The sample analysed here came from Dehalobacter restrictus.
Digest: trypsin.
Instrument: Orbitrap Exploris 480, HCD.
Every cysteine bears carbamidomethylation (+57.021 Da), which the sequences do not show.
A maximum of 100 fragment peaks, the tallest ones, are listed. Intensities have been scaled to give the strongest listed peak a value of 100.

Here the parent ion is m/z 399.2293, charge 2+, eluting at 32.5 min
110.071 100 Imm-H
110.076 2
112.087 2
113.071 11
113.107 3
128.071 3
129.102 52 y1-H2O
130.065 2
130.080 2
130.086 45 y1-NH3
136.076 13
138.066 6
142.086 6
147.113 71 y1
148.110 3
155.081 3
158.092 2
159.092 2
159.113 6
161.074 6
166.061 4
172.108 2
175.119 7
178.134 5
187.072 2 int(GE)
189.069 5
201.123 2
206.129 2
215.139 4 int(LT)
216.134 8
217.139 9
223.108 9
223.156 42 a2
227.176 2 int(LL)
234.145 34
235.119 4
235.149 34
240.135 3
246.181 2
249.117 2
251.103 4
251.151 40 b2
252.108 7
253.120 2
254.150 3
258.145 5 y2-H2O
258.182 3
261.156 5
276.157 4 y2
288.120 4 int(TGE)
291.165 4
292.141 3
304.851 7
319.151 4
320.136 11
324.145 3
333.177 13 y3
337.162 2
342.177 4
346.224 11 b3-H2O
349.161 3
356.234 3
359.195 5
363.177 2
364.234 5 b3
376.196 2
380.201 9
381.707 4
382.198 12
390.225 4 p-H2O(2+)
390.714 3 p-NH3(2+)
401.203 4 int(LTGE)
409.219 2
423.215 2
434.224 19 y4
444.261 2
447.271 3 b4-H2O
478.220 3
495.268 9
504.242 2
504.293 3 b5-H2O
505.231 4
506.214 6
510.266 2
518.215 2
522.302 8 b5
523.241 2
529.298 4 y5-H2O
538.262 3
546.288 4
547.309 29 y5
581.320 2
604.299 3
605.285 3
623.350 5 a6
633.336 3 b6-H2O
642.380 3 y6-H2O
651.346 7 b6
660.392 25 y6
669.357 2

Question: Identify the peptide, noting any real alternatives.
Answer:
#1 HLLTGEK [0.99]

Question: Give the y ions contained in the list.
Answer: y1, y2, y3, y4, y5 and y6.